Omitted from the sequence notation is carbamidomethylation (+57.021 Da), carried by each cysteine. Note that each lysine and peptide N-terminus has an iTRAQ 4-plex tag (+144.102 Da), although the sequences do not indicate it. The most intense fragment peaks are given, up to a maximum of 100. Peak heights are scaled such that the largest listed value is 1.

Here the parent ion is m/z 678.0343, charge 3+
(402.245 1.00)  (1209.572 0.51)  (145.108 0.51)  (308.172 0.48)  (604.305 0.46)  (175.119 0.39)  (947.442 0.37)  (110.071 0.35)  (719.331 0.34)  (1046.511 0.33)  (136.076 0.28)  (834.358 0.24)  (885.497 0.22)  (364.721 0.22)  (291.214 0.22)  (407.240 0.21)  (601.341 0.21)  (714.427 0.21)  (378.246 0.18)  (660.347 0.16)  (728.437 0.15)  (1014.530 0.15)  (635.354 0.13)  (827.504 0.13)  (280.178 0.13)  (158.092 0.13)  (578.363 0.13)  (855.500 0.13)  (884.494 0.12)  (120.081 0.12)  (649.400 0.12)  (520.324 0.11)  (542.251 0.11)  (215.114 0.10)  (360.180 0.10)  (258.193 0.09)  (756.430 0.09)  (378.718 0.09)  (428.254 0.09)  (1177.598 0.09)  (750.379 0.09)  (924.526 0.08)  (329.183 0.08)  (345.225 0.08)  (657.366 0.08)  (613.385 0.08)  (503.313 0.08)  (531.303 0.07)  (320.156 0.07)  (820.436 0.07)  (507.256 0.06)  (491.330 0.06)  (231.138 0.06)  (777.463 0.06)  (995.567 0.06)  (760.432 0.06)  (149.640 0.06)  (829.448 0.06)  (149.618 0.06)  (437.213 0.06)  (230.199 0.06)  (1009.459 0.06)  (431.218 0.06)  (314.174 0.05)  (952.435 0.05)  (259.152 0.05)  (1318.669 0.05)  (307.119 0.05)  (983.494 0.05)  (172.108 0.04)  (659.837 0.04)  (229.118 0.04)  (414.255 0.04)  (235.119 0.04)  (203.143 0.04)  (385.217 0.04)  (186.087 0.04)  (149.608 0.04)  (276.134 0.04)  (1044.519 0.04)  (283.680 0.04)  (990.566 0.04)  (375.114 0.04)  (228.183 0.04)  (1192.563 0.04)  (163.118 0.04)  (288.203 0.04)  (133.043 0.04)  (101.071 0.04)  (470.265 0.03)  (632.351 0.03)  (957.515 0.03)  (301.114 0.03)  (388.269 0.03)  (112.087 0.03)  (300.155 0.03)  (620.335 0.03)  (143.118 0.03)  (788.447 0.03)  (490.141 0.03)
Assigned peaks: 175.119 (y1); 288.203 (y2); 601.341 (y5); 714.427 (y6); 829.448 (y7); 957.515 (y9); 1014.530 (y10); 1177.598 (y11); 657.366 (b4); 329.183 (b4++); 756.430 (b5); 378.718 (b5++); 855.500 (b6); 428.254 (b6++); 1318.669 (b11); 659.837 (b11++); 158.092 (y1-NH3); 728.437 (a5); 827.504 (a6); 101.071 (immonium Q); 112.087 (immonium R-NH3); 133.043 (immonium C(cam)); 136.076 (immonium Y); 145.108 (cleaved tag)
Sequence: VRPCVVYGGADIGQQIR, probability 99%
Modifications: only the fixed ones | Theoretical neutral mass: 2031.0806 Da | Bonds covered: 10 of 16 | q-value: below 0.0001

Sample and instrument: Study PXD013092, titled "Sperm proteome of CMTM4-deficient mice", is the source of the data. Sampled organism(s): Mus musculus. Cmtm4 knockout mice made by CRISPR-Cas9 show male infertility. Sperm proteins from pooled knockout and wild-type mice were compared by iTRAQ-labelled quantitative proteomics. Conditions of this sample: material: sperm; itraq mix: Cmtm4 knockout and wild type. Digested with trypsin. Instrument | Q Exactive.